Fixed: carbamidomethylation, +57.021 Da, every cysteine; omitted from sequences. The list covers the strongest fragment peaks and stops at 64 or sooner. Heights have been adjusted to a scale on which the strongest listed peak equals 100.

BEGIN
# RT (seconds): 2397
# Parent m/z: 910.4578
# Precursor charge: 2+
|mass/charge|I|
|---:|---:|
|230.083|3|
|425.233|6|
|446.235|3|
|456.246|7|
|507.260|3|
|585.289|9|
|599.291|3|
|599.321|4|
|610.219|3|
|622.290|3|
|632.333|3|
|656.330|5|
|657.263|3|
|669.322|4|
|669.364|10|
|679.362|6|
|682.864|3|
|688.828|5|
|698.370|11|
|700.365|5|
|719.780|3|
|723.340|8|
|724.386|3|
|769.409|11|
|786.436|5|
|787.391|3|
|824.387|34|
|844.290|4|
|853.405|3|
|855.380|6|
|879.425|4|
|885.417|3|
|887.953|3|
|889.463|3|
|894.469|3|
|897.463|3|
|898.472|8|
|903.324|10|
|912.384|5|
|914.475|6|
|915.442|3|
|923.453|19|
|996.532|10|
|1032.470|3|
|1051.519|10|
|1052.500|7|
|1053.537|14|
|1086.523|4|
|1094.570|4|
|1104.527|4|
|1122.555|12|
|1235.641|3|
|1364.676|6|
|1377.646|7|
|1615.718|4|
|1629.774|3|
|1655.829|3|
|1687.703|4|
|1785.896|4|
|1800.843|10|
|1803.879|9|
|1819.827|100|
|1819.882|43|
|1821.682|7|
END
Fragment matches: 507.260 = y4, 622.290 = y5, 723.340 = y6, 824.387 = y7, 923.453 = y8, 1051.519 = y9, 1122.555 = y10, 1235.641 = y11, 1364.676 = y12, 456.246 = b5, 585.289 = b6, 698.370 = b7, 769.409 = b8, 897.463 = b9, 996.532 = b10, 1104.527 = y10-H2O
Best hit: GVAVEELAQVTTDNFAR (99%)
PTMs: none; Theoretical neutral mass: 1818.9112 Da; Precursor mass error: -5.6 ppm; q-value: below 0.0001; Protein match: Uncharacterized metal-dependent hydrolase YcfH (ycfH, P0AFQ9); Protein's organism: Escherichia coli; Measured neutral mass: 1818.901 Da; Residues whose order the peaks leave open: G1-E5, N14-R17

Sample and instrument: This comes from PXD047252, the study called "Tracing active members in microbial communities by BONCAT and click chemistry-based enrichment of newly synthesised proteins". Species listed for the study: Saccharomyces cerevisiae and Escherichia coli str. K-12 substr. W3110. The sample: extract: newly synthesised protein eluate (amino acid-blocked streptavidin beads). Protein cleavage by trypsin. Data acquired on Bruker Daltonics timsTOF series.